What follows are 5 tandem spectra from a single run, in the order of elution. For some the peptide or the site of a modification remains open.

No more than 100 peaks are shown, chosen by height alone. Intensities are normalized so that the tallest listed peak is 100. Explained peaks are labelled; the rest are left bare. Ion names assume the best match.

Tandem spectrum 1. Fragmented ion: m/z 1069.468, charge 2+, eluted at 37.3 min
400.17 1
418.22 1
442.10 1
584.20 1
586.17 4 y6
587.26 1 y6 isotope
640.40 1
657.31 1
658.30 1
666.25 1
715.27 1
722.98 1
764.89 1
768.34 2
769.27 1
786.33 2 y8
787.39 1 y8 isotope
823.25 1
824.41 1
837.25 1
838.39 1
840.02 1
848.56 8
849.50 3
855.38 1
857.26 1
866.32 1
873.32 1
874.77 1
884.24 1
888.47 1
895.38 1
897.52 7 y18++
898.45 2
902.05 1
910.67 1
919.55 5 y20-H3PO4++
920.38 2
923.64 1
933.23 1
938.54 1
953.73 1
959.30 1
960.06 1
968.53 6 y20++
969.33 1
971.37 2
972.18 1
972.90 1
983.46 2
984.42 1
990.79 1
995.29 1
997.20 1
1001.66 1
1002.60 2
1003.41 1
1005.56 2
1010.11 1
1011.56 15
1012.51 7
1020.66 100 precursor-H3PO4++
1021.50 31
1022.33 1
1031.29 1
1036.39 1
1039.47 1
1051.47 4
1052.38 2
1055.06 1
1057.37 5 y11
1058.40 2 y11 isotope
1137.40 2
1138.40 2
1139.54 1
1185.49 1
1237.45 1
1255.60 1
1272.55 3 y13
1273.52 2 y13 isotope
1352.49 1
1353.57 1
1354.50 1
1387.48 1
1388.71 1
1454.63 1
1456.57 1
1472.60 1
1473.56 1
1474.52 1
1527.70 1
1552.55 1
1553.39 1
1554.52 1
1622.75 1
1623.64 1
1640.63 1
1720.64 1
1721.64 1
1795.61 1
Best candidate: SDAAPAAS(+79.97)DSKPSSAEPAPSSK
Match probability: 95%
Modifications: phosphorylation on S8; Theoretical neutral mass: 2136.9212 Da; Source protein: Brain acid soluble protein 1 (Basp1, Q91XV3); Stretches of unproven order: S1-D2, P5-D9, S10-K11, P12-S14, A15-E16, P17-K22

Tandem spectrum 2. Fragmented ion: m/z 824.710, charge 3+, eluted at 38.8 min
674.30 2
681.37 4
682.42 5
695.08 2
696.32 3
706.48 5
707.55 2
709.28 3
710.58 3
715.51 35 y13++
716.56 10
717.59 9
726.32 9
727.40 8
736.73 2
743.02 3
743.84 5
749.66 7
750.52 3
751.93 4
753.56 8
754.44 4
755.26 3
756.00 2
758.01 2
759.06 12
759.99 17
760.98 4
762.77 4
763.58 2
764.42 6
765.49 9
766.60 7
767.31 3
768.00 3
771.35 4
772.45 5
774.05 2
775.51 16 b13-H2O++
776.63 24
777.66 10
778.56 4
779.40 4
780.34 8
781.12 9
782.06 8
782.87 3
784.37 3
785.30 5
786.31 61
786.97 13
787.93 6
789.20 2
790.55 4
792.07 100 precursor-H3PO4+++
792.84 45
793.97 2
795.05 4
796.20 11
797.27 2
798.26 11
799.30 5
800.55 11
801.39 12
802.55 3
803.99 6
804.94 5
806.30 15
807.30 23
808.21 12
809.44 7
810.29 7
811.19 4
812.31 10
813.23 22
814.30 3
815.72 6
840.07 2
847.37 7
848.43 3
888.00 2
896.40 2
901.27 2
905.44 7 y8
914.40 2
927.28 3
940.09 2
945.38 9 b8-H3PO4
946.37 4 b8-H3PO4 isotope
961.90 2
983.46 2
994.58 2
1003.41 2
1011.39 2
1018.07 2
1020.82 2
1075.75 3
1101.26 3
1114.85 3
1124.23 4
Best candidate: KPERTS(+79.97)PS(+79.97)PPTQTPHQEAAPR
Match probability: 20%
Runners-up: KPERTS(+79.97)PSPPTQT(+79.97)PHQEAAPR 15%; other 65%
The doubt is over which residue is modified.

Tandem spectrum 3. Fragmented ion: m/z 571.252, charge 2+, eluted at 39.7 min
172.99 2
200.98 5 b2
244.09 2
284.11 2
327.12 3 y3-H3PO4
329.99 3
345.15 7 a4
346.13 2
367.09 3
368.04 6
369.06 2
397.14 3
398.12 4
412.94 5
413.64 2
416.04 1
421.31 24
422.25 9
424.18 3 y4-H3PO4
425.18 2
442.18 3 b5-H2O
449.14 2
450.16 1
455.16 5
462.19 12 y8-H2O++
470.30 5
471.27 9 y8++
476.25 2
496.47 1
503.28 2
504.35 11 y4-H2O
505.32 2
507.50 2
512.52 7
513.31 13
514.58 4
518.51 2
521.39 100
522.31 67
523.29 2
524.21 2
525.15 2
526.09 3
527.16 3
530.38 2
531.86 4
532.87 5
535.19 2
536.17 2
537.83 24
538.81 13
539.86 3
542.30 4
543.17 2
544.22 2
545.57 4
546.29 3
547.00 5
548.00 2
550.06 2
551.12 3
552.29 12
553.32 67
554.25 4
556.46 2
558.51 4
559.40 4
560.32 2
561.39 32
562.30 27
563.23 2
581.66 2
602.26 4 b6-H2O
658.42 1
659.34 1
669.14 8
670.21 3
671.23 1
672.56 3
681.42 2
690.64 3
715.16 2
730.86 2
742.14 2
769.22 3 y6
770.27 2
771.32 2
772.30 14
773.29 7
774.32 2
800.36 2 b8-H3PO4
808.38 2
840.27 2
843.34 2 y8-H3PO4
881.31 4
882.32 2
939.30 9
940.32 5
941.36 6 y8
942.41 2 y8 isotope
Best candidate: LSTASC(+57.02)PT(+79.97)PK
Match probability: 85%
Runners-up: LSTAS(+79.97)C(+57.02)PTPK 15%
The doubt is over which residue is modified.
Modifications: carbamidomethylation on C6 and phosphorylation on T8; Theoretical neutral mass: 1140.4886 Da; Source protein: Gephyrin (Gphn, Q8BUV3); Stretches of unproven order: L1-S2, T3-A4, S5-K10

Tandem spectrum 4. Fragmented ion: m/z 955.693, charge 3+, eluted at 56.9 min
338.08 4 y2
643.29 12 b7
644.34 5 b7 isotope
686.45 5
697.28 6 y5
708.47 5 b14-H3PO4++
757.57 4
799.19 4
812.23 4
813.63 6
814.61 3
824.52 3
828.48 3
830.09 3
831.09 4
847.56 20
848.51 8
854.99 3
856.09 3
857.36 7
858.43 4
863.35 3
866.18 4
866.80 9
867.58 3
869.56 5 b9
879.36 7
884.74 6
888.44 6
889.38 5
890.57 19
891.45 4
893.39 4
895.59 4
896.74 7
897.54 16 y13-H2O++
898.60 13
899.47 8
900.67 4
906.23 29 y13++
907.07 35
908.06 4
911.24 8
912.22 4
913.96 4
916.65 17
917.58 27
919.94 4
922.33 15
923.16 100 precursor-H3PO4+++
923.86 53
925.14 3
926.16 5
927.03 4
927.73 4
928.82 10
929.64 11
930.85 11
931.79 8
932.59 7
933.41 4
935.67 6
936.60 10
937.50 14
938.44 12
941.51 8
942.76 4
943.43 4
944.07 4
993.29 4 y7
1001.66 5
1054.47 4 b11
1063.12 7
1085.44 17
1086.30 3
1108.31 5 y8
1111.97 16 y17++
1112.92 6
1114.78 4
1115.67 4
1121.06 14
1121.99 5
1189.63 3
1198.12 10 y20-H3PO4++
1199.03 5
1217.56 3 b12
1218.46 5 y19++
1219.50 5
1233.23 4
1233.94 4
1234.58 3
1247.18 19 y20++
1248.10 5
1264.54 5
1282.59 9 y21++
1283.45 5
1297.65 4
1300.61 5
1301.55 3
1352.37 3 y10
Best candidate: GLMAGGRPEGQYS(+79.97)EDEDT(+79.97)DTEEYR
Match probability: 70%
Runners-up: GLMAGGRPEGQYS(+79.97)EDEDTDT(+79.97)EEYR 25%
The doubt is over which residue is modified.
Source protein: Chaperone Ric-8A (Ric8a, Q3TIR3)

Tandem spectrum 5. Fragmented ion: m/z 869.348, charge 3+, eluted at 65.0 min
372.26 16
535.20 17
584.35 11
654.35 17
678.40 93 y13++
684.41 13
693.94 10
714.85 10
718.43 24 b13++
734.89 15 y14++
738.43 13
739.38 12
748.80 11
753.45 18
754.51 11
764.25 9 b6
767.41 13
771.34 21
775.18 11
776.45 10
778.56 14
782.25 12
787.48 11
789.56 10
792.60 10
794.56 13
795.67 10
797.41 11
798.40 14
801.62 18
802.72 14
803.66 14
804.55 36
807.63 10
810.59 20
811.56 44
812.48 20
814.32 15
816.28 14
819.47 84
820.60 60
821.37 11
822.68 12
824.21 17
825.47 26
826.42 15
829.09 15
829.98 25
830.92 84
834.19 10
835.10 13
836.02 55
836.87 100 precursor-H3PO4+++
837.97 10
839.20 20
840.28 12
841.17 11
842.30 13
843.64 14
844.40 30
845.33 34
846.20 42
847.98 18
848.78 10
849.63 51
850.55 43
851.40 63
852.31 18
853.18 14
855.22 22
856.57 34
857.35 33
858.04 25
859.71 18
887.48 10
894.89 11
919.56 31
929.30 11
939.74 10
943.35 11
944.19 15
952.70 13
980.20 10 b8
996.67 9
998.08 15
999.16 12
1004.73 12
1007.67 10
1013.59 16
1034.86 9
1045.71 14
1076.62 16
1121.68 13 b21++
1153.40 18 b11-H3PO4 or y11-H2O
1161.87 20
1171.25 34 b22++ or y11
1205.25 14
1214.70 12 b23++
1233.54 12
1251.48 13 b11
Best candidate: TLS(+79.97)QS(+79.97)SESGTLPSGPPGHTMEVSC(+57.02)
Match probability: 20%
Runners-up: TLS(+79.97)QSS(+79.97)ESGTLPSGPPGHTMEVSC(+57.02) 15%; T(+79.97)LS(+79.97)QSSESGTLPSGPPGHTMEVSC(+57.02) 15%; T(+79.97)LSQS(+79.97)SESGTLPSGPPGHTMEVSC(+57.02) 10%; other 40%
The doubt is over which residue is modified.

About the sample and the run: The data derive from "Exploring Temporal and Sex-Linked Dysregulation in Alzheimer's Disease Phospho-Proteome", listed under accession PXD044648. Sample origin: Mus musculus. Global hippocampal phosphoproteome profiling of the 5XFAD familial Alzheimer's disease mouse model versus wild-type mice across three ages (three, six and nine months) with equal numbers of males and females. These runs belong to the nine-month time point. The peptides result from digestion with trypsin. Run on LTQ Orbitrap Elite, fragmented with CID. Fragments were measured at unit resolution, so match them within 0.5 m/z.